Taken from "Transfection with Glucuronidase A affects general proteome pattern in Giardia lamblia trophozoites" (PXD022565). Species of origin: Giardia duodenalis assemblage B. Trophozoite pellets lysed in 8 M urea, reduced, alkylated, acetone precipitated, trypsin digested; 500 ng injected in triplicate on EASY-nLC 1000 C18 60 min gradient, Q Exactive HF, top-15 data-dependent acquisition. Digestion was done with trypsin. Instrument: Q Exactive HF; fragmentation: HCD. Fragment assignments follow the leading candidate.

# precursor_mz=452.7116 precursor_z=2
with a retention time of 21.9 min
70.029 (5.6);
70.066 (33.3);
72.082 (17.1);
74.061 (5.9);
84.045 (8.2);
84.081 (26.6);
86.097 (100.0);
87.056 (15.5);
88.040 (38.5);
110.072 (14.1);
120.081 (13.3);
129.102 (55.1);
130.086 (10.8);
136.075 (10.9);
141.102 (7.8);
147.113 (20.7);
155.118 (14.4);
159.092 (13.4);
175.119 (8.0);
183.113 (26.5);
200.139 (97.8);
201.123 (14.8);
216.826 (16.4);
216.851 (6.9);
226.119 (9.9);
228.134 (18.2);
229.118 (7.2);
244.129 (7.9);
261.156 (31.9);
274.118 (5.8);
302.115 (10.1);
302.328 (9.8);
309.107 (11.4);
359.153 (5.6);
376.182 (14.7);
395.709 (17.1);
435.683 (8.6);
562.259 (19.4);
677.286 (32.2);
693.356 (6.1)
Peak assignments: 147.113 = y1 +K, 261.156 = y2 +N, 376.182 = y3 +D, 562.259 = y4 +W, 677.286 = y5 +D, 228.134 = b2 +NL, 129.102 = y1-18, 130.086 = y1-17, 244.129 = y2-17, 359.153 = y3-17, 87.056 = a1, 200.139 = a2, 201.123 = internal LD-28, 229.118 = internal LD, 274.118 = internal DW-28, 302.115 = internal DW, 84.081 = K-17 immonium, 86.097 = L/I immonium, 88.040 = D immonium, 159.092 = W immonium
Top hit: NLDWDNK, probability 99%
Formula: C39H57N11O14
Calculated monoisotopic mass: 903.4086 Da
Explained intensity: 68%
Cleavages seen: 5 of 6
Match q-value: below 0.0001
Observed mass: 903.409 Da
Residues whose order the peaks leave open: N1-L2